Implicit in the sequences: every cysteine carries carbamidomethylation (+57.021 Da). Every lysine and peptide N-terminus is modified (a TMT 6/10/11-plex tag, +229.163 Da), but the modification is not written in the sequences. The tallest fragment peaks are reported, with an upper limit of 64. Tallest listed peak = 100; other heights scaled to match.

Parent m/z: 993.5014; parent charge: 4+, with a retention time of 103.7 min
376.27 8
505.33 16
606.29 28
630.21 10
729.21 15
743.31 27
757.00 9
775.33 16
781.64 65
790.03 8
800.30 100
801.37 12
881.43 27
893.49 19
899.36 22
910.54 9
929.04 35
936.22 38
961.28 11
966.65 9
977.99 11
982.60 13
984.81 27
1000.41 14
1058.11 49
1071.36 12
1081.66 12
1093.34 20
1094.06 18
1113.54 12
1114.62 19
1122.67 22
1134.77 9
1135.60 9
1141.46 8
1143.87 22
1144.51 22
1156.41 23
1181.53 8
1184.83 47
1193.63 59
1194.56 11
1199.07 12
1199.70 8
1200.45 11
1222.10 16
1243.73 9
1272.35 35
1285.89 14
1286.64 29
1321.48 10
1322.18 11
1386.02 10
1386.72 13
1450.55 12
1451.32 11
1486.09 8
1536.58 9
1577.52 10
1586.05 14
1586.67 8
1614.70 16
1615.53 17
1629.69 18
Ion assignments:
376.27,y1 +K
505.33,y2 +E
606.29,y3 +T
743.31,y4 +H
800.30,y5 +G
899.36,y6 +V
1000.41,y7 +T
1071.36,y8 +A
1200.45,y9 +E
781.64,y20+++
1081.66,y29+++
630.21,b4
1629.69,b14
1144.51,b20++
1193.63,b21++ +V
1222.10,b22++ +G
1285.89,b23++ +Q
1321.48,b24++ +A
1386.02,b25++ +E
1450.55,b26++ +E
1486.09,b27++ +A
1536.58,b28++ +T
1586.05,b29++ +V
1614.70,b30++ +G
1156.41,b32+++ +HT
881.43,y6-H2O
729.21,b5 or y19+++
893.49,b15++ or y15++
929.04,b16++ or y16++
1058.11,y18++ or b18++
1093.34,y19++ or b19++
1114.62,b9 or y30+++
801.37,y5 M+1
Top candidate: EATVVGQAEEATVDRAEEATVGQAEEATVGHTEK
P(correct): 0.99
Other candidates: -
Precursor error: -1.1 ppm
Explained intensity: 61%
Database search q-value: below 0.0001
From protein: A-kinase anchor protein 5 (Akap5, D3YVF0)
Order not shown by the fragments: E1-V4, G6-D14, R15-T20

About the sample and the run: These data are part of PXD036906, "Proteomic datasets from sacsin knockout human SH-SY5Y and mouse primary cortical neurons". Organism(s): Mus musculus. The proteins underwent trypsin digestion. Fragmentation mode: CID. Fragment m/z values are accurate only to about 0.5.